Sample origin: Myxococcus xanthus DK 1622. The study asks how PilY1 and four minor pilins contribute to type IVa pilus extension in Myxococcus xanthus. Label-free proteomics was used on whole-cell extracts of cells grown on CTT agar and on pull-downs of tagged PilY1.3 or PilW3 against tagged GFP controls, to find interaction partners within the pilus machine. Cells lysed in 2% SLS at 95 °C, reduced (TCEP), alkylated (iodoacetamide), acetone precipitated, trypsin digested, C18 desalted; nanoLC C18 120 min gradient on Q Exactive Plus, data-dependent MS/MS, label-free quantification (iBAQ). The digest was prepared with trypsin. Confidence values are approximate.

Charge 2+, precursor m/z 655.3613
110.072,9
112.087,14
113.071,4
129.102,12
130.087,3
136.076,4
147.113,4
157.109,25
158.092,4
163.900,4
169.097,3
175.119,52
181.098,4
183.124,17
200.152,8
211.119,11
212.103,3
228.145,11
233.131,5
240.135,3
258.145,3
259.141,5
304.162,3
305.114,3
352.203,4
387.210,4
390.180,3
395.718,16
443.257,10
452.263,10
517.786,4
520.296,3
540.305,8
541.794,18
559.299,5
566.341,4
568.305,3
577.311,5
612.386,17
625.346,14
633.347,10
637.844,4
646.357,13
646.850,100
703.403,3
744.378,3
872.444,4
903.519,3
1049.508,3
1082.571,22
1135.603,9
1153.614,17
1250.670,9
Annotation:
ion	m/z
y_1 +R	175.12
y_4 +LMT	520.30
y_5²⁺ +S	304.16
y_6 +H	744.38
y_7 +Q	872.44
y_9 +PL	1082.57
y_9²⁺	541.79
y_10 +A	1153.61
y_10²⁺	577.31
b_2 +RA	228.15
b_5 +PLQ	566.34
b_6 +H	703.40
b_6²⁺	352.20
b_7²⁺ +S	395.72
b_8 +L	903.52
b_8²⁺	452.26
b_9²⁺ +M	517.79
b_10 +T	1135.60
b_10²⁺	568.31
y_1-H2O	157.11
y_1-NH3	158.09
y_2-NH3	259.14
y_3-NH3	390.18
b_2-NH3	211.12
b_7-NH3²⁺	387.21
b_8-H2O²⁺	443.26
b_10-H2O²⁺	559.30
a_2	200.15
parent-H2O²⁺	646.36
parent-NH3²⁺	646.85
internal AP	169.10
H immonium	110.07
R-NH3 immonium	112.09
Possible peptides:
#1 RAPLQHSLMTR - 99%
Elemental formula: C55H96N20O15S; Monoisotopic mass: 1308.7085 Da; Matched intensity: 75%